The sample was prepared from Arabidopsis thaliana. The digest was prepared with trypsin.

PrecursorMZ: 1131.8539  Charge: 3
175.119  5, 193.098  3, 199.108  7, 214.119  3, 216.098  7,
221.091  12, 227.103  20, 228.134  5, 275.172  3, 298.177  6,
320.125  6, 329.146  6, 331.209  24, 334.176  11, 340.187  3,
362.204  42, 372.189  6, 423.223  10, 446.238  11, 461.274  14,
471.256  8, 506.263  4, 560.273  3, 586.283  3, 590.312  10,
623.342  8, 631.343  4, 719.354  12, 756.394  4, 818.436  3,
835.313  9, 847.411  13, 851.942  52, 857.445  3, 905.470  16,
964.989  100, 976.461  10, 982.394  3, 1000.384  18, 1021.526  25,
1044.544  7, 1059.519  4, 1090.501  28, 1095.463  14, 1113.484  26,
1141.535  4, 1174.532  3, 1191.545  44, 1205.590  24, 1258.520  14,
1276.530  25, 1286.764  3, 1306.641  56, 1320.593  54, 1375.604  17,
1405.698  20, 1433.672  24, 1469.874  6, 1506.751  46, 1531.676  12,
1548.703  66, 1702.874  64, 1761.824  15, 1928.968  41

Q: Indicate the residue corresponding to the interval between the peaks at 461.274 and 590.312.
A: The spacing comes out at 129.038. That corresponds to glutamate (E), residue mass 129.043.

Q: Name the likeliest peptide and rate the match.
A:
#1 DGFSSETEFLYVGSLNVDIETNEQEEVSQK (prob. 0.99)

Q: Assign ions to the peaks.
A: int. NV = 214.119, int. TN = 216.098, int. LN = 228.134, y(2) = 275.172, b(3) = 320.125, int. NVD = 329.146, y(3) = 362.204, int. GSLN = 372.189, y(4) = 461.274, y(5) = 590.312, y(6) = 719.354, b(8)-H2O = 835.313, y(7) = 847.411, y(8) = 976.461, b(9)-H2O = 982.394, b(9) = 1000.384, y(19) 2+ = 1059.519, y(9) = 1090.501, b(10)-H2O = 1095.463, b(10) = 1113.484, y(10)-NH3 = 1174.532, y(10) = 1191.545, b(11)-H2O = 1258.520, b(11) = 1276.530, y(11) = 1320.593, b(12) = 1375.604, y(12) = 1433.672, y(13)-NH3 = 1531.676, y(13) = 1548.703, y(15) = 1761.824

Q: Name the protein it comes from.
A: Probable alpha,alpha-trehalose-phosphate synthase [UDP-forming] 8 (TPS8, Q0WUI9), residues 94 to 123; the same sequence is also encoded elsewhere (other genes: 2).